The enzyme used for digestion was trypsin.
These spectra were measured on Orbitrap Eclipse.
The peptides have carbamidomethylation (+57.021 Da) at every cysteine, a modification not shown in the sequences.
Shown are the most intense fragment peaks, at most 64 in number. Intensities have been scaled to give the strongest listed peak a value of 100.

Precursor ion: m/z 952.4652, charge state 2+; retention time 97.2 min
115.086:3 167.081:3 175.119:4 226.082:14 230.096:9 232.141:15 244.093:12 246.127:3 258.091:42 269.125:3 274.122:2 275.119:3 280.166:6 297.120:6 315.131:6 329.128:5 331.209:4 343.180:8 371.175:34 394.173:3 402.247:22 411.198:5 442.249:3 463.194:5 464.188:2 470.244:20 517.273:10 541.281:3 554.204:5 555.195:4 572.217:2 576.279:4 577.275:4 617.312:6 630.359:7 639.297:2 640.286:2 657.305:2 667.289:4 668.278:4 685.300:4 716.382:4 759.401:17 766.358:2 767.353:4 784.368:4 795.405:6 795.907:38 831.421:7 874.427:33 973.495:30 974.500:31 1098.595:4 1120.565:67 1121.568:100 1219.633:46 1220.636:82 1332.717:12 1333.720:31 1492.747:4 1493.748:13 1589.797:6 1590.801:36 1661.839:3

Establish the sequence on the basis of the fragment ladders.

Charge 2+ and m/z 952.4652 put the neutral mass of the precursor at 1902.916 Da.

Reading the y ions from the C-terminus, with water plus a proton (19.018) as the start:
y1 175.119: +156.101 = R
y2 232.141: +57.022 = G
y3 331.209: +99.068 = V
y4 402.247: +71.038 = A
y5 517.273: +115.026 = D
y6 630.359: +113.086 = L/I
y7 759.401: +129.042 = E
y8 874.427: +115.026 = D
y9 973.495: +99.068 = V
y10 1120.565: +147.070 = F
y11 1219.633: +99.068 = V
y12 1332.717: +113.084 = L/I
y13 1492.747: +160.030 = C(+57.02)
y14 1589.797: +97.050 = P
From the last y ion to the whole peptide (MH+): 314.13 = tentatively Q + W, order unknown

b ladder from the N-terminus, baseline proton = 1.007:
b2 244.093: +243.086 = tentatively D + Q, or E + N, or G + W, order unknown
b3 315.131: +71.038 = A
b5 572.217: +257.086 = tentatively C(+57.02) + P, or E + Q, order unknown
b6 685.300: +113.083 = L/I
b7 784.368: +99.068 = V

So far the sequence reads (243.086 Da)APCLVFVDELDAVGR, with masses in place of the unread parts. L is written for L/I.

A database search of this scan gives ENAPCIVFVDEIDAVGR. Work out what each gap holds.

EN accounts for the 243.086 gap (calc. 243.086).
Calculated mass 1902.915 Da; observed 1902.916 Da.

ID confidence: secure
Peak identities: 175.119 [y1]; 226.082 [b2-H2O]; 230.096 [internal PC-CO]; 232.141 [y2]; 244.093 [b2]; 246.127 [internal CI-CO]; 258.091 [internal PC]; 274.122 [internal CI]; 297.120 [b3-H2O]; 315.131 [b3]; 329.128 [internal APC]; 331.209 [y3]; 371.175 [internal PCI]; 394.173 [b4-H2O]; 402.247 [y4]; 470.244 [internal PCIV]; 517.273 [y5]; 554.204 [b5-H2O]; 572.217 [b5]; 617.312 [internal PCIVF]; 630.359 [y6]; 657.305 [a6]; 667.289 [b6-H2O]; 668.278 [b6-NH3]; 685.300 [b6]; 716.382 [internal PCIVFV]; 759.401 [y7]; 766.358 [b7-H2O]; 784.368 [b7]; 795.405 [y14++]; 874.427 [y8]; 973.495 [y9]; 974.500 [y9 isotope]; 1120.565 [y10]; 1219.633 [y11]; 1332.717 [y12]; 1492.747 [y13]; 1589.797 [y14]